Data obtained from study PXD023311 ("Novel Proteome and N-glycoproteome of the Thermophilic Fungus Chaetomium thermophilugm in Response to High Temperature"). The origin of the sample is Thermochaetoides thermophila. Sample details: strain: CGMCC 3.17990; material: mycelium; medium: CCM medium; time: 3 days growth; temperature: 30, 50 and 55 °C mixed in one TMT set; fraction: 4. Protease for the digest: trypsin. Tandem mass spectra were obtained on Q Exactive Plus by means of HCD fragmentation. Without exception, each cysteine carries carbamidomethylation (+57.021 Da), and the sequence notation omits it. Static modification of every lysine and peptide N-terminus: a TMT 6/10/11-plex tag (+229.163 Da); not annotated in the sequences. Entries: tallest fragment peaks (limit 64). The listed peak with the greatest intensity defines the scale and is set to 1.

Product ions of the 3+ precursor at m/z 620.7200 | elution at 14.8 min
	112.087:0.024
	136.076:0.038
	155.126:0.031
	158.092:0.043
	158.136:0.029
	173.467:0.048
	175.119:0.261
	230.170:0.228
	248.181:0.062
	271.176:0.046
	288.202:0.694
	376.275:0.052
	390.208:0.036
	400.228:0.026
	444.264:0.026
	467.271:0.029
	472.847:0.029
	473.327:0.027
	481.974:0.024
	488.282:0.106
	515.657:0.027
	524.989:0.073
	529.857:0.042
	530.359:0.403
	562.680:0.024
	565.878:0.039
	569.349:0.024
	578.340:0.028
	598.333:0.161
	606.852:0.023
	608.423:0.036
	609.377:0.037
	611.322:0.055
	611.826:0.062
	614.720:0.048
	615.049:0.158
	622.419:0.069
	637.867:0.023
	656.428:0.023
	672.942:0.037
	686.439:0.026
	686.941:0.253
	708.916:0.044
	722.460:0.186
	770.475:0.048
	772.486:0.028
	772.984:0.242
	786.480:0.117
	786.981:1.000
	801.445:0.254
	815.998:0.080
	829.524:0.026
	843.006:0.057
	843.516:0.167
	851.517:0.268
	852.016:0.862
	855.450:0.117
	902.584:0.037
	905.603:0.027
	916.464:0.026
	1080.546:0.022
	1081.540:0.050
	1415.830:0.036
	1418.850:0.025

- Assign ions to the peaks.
  immonium R-NH3 (112.087), y1-NH3 (158.092), y1 (175.119), cleaved tag (230.170), y2-NH3 (271.176), y2 (288.202), b2(2+) (472.847), y4 (488.282), b3(2+) (530.359), b4(2+) (565.878), prec-H2O(3+) (614.720), prec-NH3(3+) (615.049), b5(2+) (622.419), b6(2+) (686.941), b7(2+) (722.460), b8(2+) (786.981), y7 (801.445), b9(2+) (843.516), y8 (916.464)

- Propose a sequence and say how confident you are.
  KKDALEAEIR
Posterior probability: 0.99
Could also be: none close

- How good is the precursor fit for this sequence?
  The deviation from the calculated m/z of 620.7222 is -3.6 ppm.

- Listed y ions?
  y1, y2, y4, y7 and y8.

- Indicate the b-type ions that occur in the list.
  b2, b3, b4, b5, b6, b7, b8 and b9.

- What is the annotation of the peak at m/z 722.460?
  For m/z 722.460, the assignment is b7(2+): the first 7 residues (KKDALEA), charge 2+.